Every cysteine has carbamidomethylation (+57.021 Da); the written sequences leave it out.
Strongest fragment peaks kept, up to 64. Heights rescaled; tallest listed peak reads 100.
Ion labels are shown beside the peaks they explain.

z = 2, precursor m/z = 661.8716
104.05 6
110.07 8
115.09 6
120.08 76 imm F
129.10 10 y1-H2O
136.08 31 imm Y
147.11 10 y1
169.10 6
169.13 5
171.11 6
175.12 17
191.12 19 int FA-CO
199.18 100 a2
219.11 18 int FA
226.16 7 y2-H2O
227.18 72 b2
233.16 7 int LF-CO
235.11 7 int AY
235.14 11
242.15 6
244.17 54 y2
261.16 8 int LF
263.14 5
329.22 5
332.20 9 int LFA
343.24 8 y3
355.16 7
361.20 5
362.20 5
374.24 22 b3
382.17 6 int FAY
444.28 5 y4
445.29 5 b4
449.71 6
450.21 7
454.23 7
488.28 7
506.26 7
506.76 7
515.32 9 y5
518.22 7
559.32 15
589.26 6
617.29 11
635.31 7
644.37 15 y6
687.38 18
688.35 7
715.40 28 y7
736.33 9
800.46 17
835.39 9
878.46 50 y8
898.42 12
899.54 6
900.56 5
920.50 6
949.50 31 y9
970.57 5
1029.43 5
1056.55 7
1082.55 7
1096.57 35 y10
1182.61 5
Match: LLFAYAEATVPK
Conf.: 0.99
Elemental formula: C64H99N13O17
Explained intensity: 68%
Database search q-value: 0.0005
Neutral mass: 1321.729 Da
Residues the ladder does not order: none

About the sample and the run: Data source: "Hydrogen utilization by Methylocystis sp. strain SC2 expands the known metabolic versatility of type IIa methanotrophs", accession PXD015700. Sample: Methylocystis hydrogenophila. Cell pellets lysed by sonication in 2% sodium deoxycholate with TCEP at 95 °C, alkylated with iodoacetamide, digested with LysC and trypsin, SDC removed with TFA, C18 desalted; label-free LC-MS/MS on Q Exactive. The sample: strain: SC2; material: cells. Protease used: trypsin. Run on Q Exactive.